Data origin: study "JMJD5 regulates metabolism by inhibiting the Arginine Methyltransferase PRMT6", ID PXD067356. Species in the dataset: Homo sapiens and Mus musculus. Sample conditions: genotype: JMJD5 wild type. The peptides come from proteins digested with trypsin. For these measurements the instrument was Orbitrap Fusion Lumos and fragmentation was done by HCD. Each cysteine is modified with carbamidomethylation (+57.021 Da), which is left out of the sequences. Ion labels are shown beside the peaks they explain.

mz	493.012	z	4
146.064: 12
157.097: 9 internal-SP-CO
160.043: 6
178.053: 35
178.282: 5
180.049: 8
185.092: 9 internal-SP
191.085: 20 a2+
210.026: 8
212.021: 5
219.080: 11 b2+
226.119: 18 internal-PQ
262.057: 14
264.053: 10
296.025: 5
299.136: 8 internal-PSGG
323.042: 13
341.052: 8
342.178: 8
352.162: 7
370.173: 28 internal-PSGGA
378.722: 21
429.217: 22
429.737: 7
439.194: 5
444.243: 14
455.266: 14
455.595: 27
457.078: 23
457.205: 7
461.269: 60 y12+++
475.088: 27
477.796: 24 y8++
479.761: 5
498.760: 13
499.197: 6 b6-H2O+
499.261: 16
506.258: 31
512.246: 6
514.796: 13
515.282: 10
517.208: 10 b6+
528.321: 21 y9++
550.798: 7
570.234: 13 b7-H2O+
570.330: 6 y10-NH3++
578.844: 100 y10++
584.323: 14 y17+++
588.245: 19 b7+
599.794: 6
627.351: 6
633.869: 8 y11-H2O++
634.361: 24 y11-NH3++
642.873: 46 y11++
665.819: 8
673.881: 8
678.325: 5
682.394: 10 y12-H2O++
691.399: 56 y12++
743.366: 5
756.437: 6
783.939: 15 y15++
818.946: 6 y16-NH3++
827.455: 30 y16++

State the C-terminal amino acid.
Residue: lysine (K).

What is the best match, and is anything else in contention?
{"MSPSGGAPQTTPTLRSRPK": "secure"}